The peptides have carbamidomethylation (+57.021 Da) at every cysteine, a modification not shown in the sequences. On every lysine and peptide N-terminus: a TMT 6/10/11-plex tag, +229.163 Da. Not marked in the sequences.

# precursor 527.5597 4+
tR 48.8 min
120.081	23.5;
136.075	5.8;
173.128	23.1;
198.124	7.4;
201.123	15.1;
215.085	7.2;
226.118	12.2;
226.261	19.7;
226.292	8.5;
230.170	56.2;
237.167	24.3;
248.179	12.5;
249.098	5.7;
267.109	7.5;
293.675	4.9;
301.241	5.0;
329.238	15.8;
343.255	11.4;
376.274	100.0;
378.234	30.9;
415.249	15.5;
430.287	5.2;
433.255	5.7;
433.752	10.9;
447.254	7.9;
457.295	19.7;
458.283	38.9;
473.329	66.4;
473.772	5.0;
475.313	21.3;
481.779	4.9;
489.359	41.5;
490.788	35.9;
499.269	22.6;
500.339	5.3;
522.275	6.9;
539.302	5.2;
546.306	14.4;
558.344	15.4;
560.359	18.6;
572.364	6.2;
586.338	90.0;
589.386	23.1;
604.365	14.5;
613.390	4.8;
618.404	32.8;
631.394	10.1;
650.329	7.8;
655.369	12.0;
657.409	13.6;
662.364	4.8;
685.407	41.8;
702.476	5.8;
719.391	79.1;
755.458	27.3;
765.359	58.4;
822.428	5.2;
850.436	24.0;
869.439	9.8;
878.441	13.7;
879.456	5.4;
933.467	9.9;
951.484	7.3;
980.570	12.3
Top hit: VEQVLSLEPQHELK (very strong, 99%)
PTMs: only the fixed ones
Precursor mass error: +0.3 ppm
Cleavages seen: 10 of 13
Protein match: Vesicle-associated membrane protein-associated protein B/C (VAPB, O95292)
Organism: Homo sapiens
Measured neutral mass: 2106.210 Da
Assigned peaks: internal-LS-CO (173.128), internal-PQ-CO (198.124), internal-LS (201.123), internal-PQ (226.118), intact tag (230.170), internal-HE-H2O (249.098), internal-HE (267.109), a1 (301.241), b1 (329.238), y1 (376.274), y4++ (378.234), a2 (430.287), y5-H2O++ (433.255), y5-NH3++ (433.752), b2 (458.283), y6-H2O++ (481.779), y2 (489.359), y6++ (490.788), y7-H2O++ (546.306), a3 (558.344), b3 (586.338), y3 (618.404), y9++ (655.369), a4 (657.409), b4 (685.407), y4 (755.458), y6 (980.570)

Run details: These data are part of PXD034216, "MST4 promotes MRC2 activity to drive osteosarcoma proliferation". The material is from Homo sapiens. Sample conditions: strain: SaOS-2; material: osteosarcoma cells; tmt mix: MST4 overexpression and empty vector control, three replicates each. Proteolytic enzyme: trypsin. How were the spectra acquired? On Orbitrap Fusion, using HCD.